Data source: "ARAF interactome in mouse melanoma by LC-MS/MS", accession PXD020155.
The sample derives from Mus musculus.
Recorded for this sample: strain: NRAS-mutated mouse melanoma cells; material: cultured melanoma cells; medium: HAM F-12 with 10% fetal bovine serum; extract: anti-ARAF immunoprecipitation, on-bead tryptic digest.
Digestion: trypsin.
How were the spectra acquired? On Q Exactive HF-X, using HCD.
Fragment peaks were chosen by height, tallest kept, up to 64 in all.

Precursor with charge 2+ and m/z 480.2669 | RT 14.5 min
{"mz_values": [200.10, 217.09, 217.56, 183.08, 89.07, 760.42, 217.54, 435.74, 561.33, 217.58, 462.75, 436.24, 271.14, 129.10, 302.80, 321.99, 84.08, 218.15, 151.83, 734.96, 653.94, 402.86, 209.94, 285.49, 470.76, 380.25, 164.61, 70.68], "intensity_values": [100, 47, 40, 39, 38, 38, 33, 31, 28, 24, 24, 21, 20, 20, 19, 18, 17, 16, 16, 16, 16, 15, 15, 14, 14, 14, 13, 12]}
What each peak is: y(2) +AK 218.15, y(5) +SQK 561.33, y(7) +AQ 760.42, b(2) +AQ 200.10, b(3) +A 271.14, y(1)-H2O 129.10, y(8)-H2O^2 435.74, y(8)-NH3^2 436.24, b(2)-NH3 183.08, imm. K-NH3 84.08
ID: AQAQSQKAK
Estimated probability: 95%
Close rivals: -
Modifications: none
Monoisotopic mass: 958.5196 Da
Matched intensity: 46%
Bonds covered: 4 of 8
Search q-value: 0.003
Measured neutral mass: 958.519 Da
Order not shown by the fragments: A1-Q2, S5-K7, A8-K9